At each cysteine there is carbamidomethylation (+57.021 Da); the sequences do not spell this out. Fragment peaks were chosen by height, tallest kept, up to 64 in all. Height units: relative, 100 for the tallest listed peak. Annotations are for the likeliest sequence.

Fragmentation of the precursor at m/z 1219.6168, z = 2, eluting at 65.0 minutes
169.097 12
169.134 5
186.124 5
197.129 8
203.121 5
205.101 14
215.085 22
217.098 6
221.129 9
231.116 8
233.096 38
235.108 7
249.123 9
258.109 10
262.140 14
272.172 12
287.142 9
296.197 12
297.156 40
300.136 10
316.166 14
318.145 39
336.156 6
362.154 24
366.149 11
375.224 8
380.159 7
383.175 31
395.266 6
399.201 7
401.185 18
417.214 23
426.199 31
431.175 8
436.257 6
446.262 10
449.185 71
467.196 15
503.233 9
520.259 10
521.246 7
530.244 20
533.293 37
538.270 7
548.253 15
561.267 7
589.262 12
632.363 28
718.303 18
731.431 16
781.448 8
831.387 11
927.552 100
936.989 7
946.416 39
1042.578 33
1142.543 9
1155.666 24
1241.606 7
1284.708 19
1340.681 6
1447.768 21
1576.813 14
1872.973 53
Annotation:
m/z 927.552: y9
m/z 449.185: b4-H2O
m/z 1872.973: y17
m/z 297.156: internal PAQ
m/z 318.145: internal TFS-H2O
m/z 233.096: b2
m/z 533.293: y5
m/z 1042.578: y10
m/z 426.199: internal PAQE
m/z 632.363: y6
m/z 362.154: b3-H2O
m/z 1155.666: y11
m/z 215.085: b2-H2O
m/z 1447.768: y13
m/z 1284.708: y12
m/z 718.303: internal PAQEYE
m/z 731.431: y7
m/z 548.253: b5-H2O
m/z 467.196: b4
m/z 262.140: y2
m/z 205.101: a2
m/z 1576.813: y14
m/z 589.262: internal PAQEY
m/z 296.197: internal PVV
m/z 169.097: internal PA
m/z 446.262: y4
m/z 258.109: internal QE
m/z 249.123: internal TF
m/z 221.129: internal TF-CO
m/z 375.224: y3
m/z 197.129: internal VP
m/z 235.108: internal FS
m/z 936.989: y17++
m/z 217.098: internal FS-H2O
m/z 395.266: internal PVVV
m/z 336.156: internal TFS
m/z 169.134: internal VP-CO
Top candidate: MTFSVPAQEYELDPVVVSALDK
Probability correct: 99%
Lower-ranked matches: -
Elemental formula: C110H172N24O36S
Matched intensity: 72%
Cleavages seen: 15 of 21
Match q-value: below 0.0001
Taxon: Streptomyces peucetius

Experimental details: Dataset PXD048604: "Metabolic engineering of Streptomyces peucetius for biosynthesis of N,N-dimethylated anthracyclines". The sample under study is from Streptomyces peucetius subsp. caesius. Proteolysis was carried out with trypsin. Peptides were fragmented with HCD and the spectra were recorded on Q Exactive HF.